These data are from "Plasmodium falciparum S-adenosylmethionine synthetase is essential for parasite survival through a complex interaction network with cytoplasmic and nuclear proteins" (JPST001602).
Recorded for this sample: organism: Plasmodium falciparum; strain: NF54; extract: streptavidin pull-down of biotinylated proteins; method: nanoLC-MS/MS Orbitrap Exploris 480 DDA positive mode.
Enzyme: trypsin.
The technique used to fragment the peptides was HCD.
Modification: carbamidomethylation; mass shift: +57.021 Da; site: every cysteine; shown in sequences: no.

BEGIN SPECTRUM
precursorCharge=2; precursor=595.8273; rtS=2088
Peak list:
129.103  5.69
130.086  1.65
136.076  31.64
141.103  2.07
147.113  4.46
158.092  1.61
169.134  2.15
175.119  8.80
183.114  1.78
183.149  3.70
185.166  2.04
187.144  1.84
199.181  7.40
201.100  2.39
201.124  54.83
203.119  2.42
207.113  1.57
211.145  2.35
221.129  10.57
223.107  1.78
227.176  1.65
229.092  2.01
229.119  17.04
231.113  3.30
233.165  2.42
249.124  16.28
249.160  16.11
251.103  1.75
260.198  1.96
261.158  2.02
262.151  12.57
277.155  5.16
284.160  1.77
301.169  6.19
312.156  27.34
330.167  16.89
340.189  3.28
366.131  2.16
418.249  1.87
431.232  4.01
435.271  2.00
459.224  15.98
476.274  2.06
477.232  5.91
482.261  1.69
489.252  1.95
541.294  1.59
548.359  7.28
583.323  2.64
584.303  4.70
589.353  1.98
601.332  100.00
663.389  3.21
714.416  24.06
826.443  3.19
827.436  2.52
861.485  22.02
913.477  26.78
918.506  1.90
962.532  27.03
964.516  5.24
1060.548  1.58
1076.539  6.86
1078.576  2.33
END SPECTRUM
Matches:
- DITFIPIESR: almost certain
Modified residues: none
Fragment annotation: 175.119 [y1], 262.151 [y2], 601.332 [y5], 301.169 [y5^2], 714.416 [y6], 861.485 [y7], 962.532 [y8], 229.119 [b2], 330.167 [b3], 477.232 [b4], 158.092 [y1-17], 583.323 [y5-18], 584.303 [y5-17], 312.156 [b3-18], 459.224 [b4-18], 201.124 [a2], 183.149 [int IP-28], 211.145 [int IP], 221.129 [int TF-28], 231.113 [int TF-18], 233.165 [int FI-28], 249.124 [int TF], 261.158 [int FI], 340.189 [int PIE]